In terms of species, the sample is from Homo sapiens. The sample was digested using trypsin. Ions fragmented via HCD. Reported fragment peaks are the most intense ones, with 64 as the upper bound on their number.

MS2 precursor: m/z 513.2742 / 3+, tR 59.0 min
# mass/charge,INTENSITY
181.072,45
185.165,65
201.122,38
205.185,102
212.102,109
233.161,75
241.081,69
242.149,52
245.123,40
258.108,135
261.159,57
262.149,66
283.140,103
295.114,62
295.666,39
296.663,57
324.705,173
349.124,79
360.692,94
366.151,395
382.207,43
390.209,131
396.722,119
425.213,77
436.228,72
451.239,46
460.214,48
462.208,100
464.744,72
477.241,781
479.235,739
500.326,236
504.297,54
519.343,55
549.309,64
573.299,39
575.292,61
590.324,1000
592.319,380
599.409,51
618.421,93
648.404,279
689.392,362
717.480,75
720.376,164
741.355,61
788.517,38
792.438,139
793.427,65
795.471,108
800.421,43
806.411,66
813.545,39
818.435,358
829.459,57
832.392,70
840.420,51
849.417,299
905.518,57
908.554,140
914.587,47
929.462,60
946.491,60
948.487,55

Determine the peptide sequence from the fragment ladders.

The precursor ion (m/z 513.2742, charge 3+) has a neutral mass of 1536.801 Da.

The y-ion series, read from the C-terminus, with a start of 19.018 (water plus a proton):
y2 262.149: +243.131 = maybe D + K, or R + S; order not shown
y3 390.209: +128.060 = Q
y4 477.241: +87.032 = S
y5 590.324: +113.083 = L/I
y6 689.392: +99.068 = V
y7 818.435: +129.043 = E
y8 946.491: +128.056 = Q
From the end of the y ladder to the whole peptide (MH+): 591.32 = unidentified residues

b fragments, read from the N-terminus, starting with one proton (1.007):
b1 181.072: +180.065 = H with the terminal +43.01
b2 295.114: +114.042 = N
b3 366.151: +71.037 = A
b4 479.235: +113.084 = L/I
b5 592.319: +113.084 = L/I
b6 720.376: +128.057 = Q
b7 849.417: +129.041 = E
b8 948.487: +99.070 = V

From these steps alone: [+43.0058]-HNALLQEVLSQ[243.131]. I and L are not distinguished.

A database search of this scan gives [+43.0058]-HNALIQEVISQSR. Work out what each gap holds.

SR weighs 243.133, for the gap of 243.131.
Total: 1536.801 Da calculated, 1536.801 Da from the precursor.

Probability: 99%
Assigned peaks:
181.072 b1+
201.122 int(IS)
242.149 int(IQ)
245.123 y2-NH3+
258.108 int(QE)
262.149 y2+
295.114 b2+
295.666 y5++
296.663 b5++
349.124 b3-NH3+
360.692 b6++
366.151 b3+
390.209 y3+
425.213 b7++
451.239 a4+
460.214 y4-NH3+
462.208 b4-NH3+
464.744 y8-H2O++
477.241 y4+
479.235 b4+
573.299 y5-NH3+
575.292 b5-NH3+
590.324 y5+
592.319 b5+
689.392 y6+
720.376 b6+
800.421 y7-H2O+
818.435 y7+
832.392 b7-NH3+
849.417 b7+
929.462 y8-NH3+
946.491 y8+
948.487 b8+